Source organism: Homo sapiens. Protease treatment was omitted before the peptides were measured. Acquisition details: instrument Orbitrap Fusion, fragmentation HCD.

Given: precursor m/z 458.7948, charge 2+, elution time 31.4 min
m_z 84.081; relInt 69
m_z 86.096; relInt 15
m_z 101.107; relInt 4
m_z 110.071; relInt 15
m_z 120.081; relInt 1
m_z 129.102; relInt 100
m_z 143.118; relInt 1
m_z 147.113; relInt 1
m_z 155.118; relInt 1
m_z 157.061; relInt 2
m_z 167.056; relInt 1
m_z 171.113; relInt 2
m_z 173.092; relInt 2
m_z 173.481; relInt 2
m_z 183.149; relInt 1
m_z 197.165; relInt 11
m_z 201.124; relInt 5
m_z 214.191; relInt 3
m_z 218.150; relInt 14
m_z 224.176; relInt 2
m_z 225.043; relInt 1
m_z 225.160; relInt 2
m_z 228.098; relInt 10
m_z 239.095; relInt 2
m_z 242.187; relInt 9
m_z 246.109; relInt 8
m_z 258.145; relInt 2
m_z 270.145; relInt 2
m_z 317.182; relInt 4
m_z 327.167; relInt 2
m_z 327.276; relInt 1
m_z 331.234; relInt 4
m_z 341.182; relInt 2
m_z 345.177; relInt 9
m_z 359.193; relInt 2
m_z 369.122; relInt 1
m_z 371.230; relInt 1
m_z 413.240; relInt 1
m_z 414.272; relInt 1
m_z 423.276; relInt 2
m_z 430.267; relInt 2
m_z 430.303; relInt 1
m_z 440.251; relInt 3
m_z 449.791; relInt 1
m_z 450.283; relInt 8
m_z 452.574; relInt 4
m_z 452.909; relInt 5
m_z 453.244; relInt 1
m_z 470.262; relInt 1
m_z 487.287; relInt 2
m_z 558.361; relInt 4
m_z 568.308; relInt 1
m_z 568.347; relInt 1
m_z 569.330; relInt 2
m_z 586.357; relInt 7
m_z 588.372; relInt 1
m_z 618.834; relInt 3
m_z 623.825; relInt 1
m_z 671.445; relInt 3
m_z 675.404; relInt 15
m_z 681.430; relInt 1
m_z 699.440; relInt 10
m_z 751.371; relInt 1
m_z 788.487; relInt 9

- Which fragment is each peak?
  218.150 y2 +KA, 331.234 y3 +L, 430.303 y4 +V, 588.372 y6 +SA, 675.404 y7 +S, 788.487 y8 +I, 242.187 b2 +KI, 487.287 b5 +SSA, 586.357 b6 +V, 699.440 b7 +L, 414.272 b8^2 +K, 201.124 y2-NH3, 224.176 b2-H2O, 225.160 b2-NH3, 470.262 b5-NH3, 568.347 b6-H2O, 569.330 b6-NH3, 681.430 b7-H2O, 101.107 a1, 214.191 a2, 558.361 a6, 671.445 a7, 449.791 prec-H2O^2, 450.283 prec-NH3^2, 228.098 internal SSA-H2O, 246.109 internal SSA, 258.145 internal SAV, 345.177 internal SSAV, 359.193 internal ISSA, 371.230 internal SAVL, 84.081 Imm-K-NH3, 86.096 Imm-L/I

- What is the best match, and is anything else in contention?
  KISSAVLKA [very high]

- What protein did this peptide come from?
  NADH dehydrogenase [ubiquinone] 1 alpha subcomplex subunit 8 (NDUFA8, P51970), residues 19 to 27.

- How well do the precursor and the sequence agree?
  Against the calculated m/z of 458.7949, the error is -0.3 ppm.

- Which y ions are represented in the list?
  y2, y3, y4, y6, y7 and y8.